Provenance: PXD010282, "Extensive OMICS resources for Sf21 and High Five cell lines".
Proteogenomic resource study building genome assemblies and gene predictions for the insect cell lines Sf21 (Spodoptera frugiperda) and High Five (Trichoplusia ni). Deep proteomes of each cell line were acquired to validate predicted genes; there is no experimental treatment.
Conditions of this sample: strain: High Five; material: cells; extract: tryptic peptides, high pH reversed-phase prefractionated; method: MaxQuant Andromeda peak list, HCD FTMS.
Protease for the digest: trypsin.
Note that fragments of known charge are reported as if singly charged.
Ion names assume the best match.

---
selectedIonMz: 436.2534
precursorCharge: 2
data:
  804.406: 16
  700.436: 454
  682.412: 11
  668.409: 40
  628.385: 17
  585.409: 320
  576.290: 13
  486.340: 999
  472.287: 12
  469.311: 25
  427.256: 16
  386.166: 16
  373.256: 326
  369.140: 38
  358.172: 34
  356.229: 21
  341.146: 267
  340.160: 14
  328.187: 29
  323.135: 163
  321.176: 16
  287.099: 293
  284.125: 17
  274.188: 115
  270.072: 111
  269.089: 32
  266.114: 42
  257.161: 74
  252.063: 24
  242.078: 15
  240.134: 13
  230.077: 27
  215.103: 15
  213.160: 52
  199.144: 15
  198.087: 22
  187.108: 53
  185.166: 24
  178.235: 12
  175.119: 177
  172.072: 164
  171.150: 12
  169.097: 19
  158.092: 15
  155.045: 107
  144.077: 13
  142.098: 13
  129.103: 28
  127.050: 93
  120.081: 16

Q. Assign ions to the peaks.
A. 486.340 is y4, 700.436 is y6, 373.256 is y3, 585.409 is y5, 287.099 is b3, 175.119 is y1, 172.072 is b2, 274.188 is y2, 270.072 is b3-NH3, 155.045 is b2-NH3, 257.161 is y2-NH3, 187.108 is int. DV-CO, 213.160 is int. VL, 369.140 is b4-NH3, 358.172 is a4, 269.089 is b3-H2O, 328.187 is int. DVL, 230.077 is int. ND, 469.311 is y4-NH3, 185.166 is int. VL-CO, 356.229 is y3-NH3, 427.256 is int. DVLV, 386.166 is b4, 215.103 is int. DV, 158.092 is y1-NH3, 199.144 is int. VV, 144.077 is a2, 171.150 is int. VV-CO

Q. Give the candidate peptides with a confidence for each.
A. GNDVLVVR, 99%

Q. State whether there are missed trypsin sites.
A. None.

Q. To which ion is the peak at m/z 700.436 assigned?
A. m/z 700.436 is identified as y6, representing the last 6 residues (DVLVVR), charge 1+.

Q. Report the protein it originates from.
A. Glucosidase II subunit alpha (L8B8V1, Spodoptera frugiperda), residues 904 to 911; the same sequence is also encoded elsewhere (other genes: 4).

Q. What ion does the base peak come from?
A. m/z 486.340 is identified as y4, representing the last 4 residues (LVVR), charge 1+.